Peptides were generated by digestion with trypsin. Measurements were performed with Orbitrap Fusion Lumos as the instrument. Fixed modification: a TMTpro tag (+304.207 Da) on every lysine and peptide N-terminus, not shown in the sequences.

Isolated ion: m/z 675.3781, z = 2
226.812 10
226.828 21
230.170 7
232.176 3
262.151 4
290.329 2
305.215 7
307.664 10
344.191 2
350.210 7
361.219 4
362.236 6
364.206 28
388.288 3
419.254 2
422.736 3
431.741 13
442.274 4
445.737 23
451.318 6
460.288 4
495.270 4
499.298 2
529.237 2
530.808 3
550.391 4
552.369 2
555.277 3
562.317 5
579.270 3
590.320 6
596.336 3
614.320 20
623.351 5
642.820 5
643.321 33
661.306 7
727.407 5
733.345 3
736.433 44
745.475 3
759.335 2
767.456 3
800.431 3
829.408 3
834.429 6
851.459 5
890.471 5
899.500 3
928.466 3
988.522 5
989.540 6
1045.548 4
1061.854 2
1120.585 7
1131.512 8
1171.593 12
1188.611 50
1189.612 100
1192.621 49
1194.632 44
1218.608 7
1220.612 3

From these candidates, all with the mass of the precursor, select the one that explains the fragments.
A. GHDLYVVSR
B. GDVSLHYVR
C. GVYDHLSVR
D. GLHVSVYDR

GHDLYVVSR, listed as A.

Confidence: 0.99
Fragment annotation: 262.151 [y2], 361.219 [y3], 460.288 [y4], 623.351 [y5], 736.433 [y6], 851.459 [y7], 988.522 [y8], 362.236 [b1], 499.298 [b2], 614.320 [b3], 727.407 [b4], 364.206 [b4++], 890.471 [b5], 445.737 [b5++], 989.540 [b6], 495.270 [b6++], 344.191 [y3-NH3], 442.274 [y4-H2O], 834.429 [y7-NH3], 529.237 [int(HDLY)], 305.215 [intact tag]